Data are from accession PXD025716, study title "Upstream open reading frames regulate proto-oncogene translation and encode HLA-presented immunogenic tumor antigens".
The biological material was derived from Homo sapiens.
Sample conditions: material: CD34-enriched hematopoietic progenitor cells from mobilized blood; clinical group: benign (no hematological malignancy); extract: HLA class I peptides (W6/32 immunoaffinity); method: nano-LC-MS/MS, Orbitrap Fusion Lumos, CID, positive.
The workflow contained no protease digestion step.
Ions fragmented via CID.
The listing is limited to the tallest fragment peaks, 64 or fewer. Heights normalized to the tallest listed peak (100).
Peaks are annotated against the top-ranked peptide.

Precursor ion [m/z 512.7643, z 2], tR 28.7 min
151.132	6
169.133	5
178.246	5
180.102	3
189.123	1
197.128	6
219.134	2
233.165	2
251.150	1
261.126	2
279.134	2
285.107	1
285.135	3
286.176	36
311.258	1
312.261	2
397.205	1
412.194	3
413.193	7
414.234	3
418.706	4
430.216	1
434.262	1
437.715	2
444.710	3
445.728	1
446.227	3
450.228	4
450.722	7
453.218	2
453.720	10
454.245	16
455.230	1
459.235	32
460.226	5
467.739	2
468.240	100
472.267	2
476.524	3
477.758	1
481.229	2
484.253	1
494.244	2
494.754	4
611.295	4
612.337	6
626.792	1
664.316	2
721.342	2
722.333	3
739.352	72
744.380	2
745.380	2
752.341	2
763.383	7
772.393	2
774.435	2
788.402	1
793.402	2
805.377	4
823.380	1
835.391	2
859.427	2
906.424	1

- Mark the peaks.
  b8++	468.240
b6	739.352
y3	286.176
b8-H2O++	459.235
b3	413.193
internal PV	197.128
y6	612.337
internal PV-CO	169.133
b7++	418.706
b5	611.295
y4	414.234
b2	285.135
b6-H2O	721.342
y2	189.123
y4-NH3	397.205

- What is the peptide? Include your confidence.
  1) FHQPTQPVA - very high, 99%